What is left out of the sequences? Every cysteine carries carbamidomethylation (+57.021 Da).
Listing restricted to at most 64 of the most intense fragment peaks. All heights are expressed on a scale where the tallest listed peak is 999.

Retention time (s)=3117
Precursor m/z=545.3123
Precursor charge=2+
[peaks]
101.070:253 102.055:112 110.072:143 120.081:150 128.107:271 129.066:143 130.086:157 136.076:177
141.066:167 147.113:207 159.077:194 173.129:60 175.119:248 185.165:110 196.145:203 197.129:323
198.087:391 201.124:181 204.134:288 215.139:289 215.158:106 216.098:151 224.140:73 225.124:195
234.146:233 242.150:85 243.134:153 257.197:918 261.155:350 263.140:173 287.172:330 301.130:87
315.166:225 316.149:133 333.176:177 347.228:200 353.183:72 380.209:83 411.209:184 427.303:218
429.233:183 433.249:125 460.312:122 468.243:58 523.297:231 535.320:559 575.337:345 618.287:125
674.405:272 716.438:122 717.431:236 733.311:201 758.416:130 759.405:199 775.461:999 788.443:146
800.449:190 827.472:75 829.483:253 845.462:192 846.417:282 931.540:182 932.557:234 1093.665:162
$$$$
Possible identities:
1) ASGVTVDIISK	0.99
PTMs: none
Elemental formula: C47H84N12O17
Precursor error: +2.1 ppm
Bonds covered: 9 of 10
Taxon: Drosophila melanogaster
Order not shown by the fragments: A1-S2
Interpreted peaks: 130.086: y1-NH3, 141.066: b2-H2O, 147.113: y1, 159.077: b2, 198.087: b3-H2O, 216.098: b3, 234.146: y2, 287.172: a4, 315.166: b4, 316.149: int. TVD, 347.228: y3, 429.233: int. TVDI, 460.312: y4, 575.337: y5, 674.405: y6, 758.416: y7-NH3, 775.461: y7, 931.540: y9

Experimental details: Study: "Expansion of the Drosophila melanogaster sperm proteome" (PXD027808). The sample derives from Drosophila melanogaster. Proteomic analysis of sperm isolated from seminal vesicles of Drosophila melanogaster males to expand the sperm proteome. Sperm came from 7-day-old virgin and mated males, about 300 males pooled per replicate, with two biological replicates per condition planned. Sample details: strain: w1118; material: sperm from seminal vesicles; time: 7 days old; medium: cornmeal medium. Peptides were generated by digestion with trypsin. Instrument | Q Exactive.